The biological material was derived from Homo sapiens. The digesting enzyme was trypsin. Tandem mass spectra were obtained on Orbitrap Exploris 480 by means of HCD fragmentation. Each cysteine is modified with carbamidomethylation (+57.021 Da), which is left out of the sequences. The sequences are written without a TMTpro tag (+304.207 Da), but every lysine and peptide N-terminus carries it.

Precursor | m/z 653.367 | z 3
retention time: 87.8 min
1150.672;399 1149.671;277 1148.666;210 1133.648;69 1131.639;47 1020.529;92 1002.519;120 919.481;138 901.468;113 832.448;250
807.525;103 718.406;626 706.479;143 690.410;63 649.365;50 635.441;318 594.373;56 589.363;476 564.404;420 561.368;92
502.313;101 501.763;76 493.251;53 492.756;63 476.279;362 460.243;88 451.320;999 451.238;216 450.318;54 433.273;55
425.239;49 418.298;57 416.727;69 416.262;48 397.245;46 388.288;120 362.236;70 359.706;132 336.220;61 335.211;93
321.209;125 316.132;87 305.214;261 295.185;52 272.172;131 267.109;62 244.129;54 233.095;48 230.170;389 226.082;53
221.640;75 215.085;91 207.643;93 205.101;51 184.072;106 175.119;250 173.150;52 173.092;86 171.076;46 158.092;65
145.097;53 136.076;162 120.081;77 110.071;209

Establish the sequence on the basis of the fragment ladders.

At charge 3+, a precursor m/z of 653.367 gives a neutral mass of 1957.079 Da.

y series (read from the C-terminus; start 19.018, water plus a proton):
y1 451.320: +432.302 = K(+304.21)
y2 564.404: +113.084 = L/I
y3 635.441: +71.037 = A
y4 706.479: +71.038 = A
y5 807.525: +101.046 = T
MH+ minus the last y ion: 1150.56 = residues not identified by this step

b series (read from the N-terminus; start 1.007, a proton):
b1 362.236: +361.229 = G with the terminal +304.21
b2 476.279: +114.043 = N
b3 589.363: +113.084 = L/I
b4 718.406: +129.043 = E
b5 832.448: +114.042 = N
b6 919.481: +87.033 = S
b7 1020.529: +101.048 = T

b 1020.529 plus y 807.525 differs from the neutral mass plus two protons by 131.04 = M

We match the spectrum to GNLENSTMTAAIK, calculated mass 1957.080 Da. The ladders do not distinguish L from I.

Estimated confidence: firm
Annotation:
451.320,y1
564.404,y2
635.441,y3
706.479,y4
807.525,y5
362.236,b1
476.279,b2
589.363,b3
718.406,b4
832.448,b5
919.481,b6
1020.529,b7
901.468,b6-H2O
1002.519,b7-H2O
561.368,a3
690.410,a4
145.097,internal TA-CO
173.092,internal TA
205.101,internal TM-CO
215.085,internal TM-H2O
233.095,internal TM
244.129,internal TAA
305.214,tag ion